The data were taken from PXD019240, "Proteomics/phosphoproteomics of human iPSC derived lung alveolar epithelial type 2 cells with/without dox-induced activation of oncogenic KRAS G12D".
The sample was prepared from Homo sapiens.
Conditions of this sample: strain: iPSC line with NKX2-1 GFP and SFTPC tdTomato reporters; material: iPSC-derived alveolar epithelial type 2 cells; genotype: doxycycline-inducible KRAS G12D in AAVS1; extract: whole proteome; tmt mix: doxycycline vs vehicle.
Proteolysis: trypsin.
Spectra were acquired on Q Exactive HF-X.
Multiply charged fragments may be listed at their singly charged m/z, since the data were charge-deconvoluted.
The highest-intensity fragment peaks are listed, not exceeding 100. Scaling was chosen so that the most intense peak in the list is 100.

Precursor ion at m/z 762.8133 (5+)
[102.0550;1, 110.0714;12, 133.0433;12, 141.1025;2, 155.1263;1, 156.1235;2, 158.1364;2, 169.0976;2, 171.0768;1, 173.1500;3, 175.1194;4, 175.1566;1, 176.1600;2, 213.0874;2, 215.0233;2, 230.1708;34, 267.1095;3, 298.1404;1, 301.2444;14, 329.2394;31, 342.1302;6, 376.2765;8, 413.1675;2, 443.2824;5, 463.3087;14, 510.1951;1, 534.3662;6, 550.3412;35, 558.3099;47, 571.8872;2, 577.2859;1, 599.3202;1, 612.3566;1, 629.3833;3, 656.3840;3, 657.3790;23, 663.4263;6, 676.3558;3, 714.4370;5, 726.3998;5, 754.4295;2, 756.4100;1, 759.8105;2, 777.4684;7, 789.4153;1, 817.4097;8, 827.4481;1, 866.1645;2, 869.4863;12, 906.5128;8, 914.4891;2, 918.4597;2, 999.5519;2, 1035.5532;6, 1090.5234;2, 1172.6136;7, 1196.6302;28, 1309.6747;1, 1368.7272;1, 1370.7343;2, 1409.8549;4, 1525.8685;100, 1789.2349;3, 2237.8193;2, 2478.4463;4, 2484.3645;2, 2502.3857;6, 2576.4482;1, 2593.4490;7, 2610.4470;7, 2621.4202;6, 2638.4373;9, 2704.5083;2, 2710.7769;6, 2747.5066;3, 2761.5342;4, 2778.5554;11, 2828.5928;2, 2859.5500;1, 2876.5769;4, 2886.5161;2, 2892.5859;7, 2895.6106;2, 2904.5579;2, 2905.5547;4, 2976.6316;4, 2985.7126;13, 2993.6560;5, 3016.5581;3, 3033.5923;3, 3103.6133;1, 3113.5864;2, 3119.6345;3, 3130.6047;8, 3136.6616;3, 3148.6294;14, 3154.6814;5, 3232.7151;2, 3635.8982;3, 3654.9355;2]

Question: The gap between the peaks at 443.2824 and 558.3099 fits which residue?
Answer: The spacing comes out at 115.0275. That corresponds to aspartate (D), residue mass 115.0269.

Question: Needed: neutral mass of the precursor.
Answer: In daltons, 3809.030, from (m/z − 1.00728) × 5.

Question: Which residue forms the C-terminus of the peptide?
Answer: Lysine (K).

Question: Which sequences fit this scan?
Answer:
* (tmt)-VNDVC(cam)TNGQDLIK(tmt)K(tmt)NNHHEENISSK(tmt): 0.99

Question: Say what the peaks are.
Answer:
ion	m/z
imm(E)	102.0550
imm(H)	110.0714
imm(C(cam))	133.0433
intact tag	230.1708
int HE	267.1095
a1	301.2444
b1	329.2394
y1	376.2765
b2	443.2824
y2	463.3087
int HEEN	510.1951
y3	550.3412
b3	558.3099
a4	629.3833
b4	657.3790
y4	663.4263
y5	777.4684
a5	789.4153
b5	817.4097
y6	906.5128
b6	918.4597
y7	1035.5532
y8	1172.6136
y9	1309.6747
y15	2478.4463
b16-NH3	2484.3645
y16-NH3	2576.4482
a17	2610.4470
b17-NH3	2621.4202
b17	2638.4373
y17-NH3	2704.5083
y18-NH3	2761.5342
y18	2778.5554
b19-H2O	2886.5161
y19	2892.5859
b19	2904.5579
b19 iso1	2905.5547
y20-NH3	2976.6316
y20	2993.6560
b20-NH3	3016.5581
b20	3033.5923
b21-NH3	3130.6047
y21-NH3	3136.6616

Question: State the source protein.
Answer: Spectrin alpha chain, non-erythrocytic 1 (SPTAN1, Q13813), residues 1926 to 1950.

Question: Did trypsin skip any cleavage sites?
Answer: 2 missed, following K13 and K14.

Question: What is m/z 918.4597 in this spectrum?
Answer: That's b6 at m/z 918.4597, in other words the first 6 residues (VNDVCT), charge 1+.

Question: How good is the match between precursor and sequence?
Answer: Calc. m/z 762.8133, error 0.0 ppm.